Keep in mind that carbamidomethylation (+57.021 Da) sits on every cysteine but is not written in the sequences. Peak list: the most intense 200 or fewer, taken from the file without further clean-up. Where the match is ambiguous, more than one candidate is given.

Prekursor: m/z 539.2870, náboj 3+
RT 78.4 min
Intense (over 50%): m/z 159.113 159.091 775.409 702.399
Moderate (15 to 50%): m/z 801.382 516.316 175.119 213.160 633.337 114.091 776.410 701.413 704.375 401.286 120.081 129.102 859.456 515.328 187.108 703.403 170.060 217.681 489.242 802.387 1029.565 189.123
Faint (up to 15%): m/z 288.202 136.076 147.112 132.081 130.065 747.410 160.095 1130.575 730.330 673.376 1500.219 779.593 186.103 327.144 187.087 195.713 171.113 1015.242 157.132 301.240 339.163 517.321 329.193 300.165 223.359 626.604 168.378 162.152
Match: SVNGKEDAIWN[Deamidated]LLR
Probability: 0.98
Alternatives: none in contention
Modifications: deamidation on N11; Error: +1.6 ppm
Peak annotations: 159.091 [imm(W)], 159.113 [a2], 160.095 [imm(W) M+1], 175.119 [y1], 187.108 [b2], 288.202 [y2], 300.165 [int. NGK], 401.286 [y3], 516.316 [y4], 517.321 [y4 M+1], 702.399 [y5], 703.403 [y5 M+1], 730.330 [b7], 801.382 [b8], 802.387 [b8 M+1], 1130.575 [y9]

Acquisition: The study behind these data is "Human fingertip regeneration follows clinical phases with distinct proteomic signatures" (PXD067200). The material is from Homo sapiens. The peptides result from digestion with trypsin. Source instrument: Q Exactive HF.